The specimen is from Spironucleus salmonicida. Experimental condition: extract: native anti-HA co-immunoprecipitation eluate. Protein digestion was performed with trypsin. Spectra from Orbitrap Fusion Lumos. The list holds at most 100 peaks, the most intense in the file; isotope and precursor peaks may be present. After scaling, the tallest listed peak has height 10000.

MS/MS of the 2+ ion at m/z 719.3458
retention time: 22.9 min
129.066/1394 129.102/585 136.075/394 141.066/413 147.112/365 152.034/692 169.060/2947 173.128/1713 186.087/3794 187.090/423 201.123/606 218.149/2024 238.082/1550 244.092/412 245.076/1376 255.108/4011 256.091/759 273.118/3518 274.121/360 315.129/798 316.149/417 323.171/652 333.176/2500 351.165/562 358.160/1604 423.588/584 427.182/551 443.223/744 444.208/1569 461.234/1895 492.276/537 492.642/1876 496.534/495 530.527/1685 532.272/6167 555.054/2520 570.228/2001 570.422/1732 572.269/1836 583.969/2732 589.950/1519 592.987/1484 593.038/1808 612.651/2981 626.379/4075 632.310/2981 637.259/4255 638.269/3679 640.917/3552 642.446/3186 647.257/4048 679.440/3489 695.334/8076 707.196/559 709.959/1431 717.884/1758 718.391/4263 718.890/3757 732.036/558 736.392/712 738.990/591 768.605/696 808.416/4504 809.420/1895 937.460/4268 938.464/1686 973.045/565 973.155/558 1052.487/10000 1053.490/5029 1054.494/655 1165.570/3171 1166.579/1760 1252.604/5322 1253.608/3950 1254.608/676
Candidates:
* GQSLDELYAQDAK (99%)
Modifications: none | Precursor error: -0.9 ppm | Matched intensity: 54% | Backbone bonds with an ion: 11 of 12 | Protein's organism: Spironucleus salmonicida | Neutral mass: 1436.677 Da
Fragment matches:
147.112: y1
218.149: y2
333.176: y3
461.234: y4
532.272: y5
695.334: y6
808.416: y7
937.460: y8
1052.487: y9
1165.570: y10
1252.604: y11
186.087: b2
273.118: b3
129.102: y1-H2O
201.123: y2-NH3
316.149: y3-NH3
443.223: y4-H2O
444.208: y4-NH3
169.060: b2-NH3
255.108: b3-H2O
256.091: b3-NH3
244.092: int. QD
245.076: int. DE
315.129: int. AQD
358.160: int. LDE
136.075: immonium Y
187.090: b2+i
274.121: b3+i
809.420: y7+i
938.464: y8+i
1053.490: y9+i
1054.494: y9+2i
1166.579: y10+i
1253.608: y11+i
1254.608: y11+2i